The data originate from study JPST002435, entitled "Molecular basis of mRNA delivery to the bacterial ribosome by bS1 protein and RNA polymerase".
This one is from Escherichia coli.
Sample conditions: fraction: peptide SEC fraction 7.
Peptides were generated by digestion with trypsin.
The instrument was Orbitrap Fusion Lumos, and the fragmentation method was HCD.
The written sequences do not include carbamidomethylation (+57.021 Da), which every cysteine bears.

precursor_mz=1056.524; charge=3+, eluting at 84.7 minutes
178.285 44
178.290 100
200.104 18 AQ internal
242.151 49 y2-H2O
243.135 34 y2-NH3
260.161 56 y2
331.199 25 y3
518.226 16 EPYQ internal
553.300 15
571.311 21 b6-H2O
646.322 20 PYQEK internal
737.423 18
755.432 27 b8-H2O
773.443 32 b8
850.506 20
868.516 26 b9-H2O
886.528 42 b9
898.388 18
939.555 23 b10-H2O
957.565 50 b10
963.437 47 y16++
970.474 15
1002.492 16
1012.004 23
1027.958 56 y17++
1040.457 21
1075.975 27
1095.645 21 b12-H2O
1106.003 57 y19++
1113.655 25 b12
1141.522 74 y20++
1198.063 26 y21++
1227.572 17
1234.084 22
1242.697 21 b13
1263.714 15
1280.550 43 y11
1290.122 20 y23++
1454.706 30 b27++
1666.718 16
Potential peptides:
1. TSSLSILAIAGVEPYQEKPGEEYMNEAQL - fairly high, 90%
Modified residues: none | Chemical formula: C139H219N33O49S | Monoisotopic mass: 3166.5380 Da | Backbone bonds with an ion: 9 of 28 | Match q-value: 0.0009 | Source protein: RNA polymerase-binding transcription factor DksA (dksA, P0ABS3) | Residues: 9-37 | Organism: Escherichia coli | Neutral mass: 3166.550 Da | Termini: one end was not made by the enzyme | Residues whose order the peaks leave open: T1-I6, L7-A8, G11-V12, P14-K18, P19-E26, Q28-L29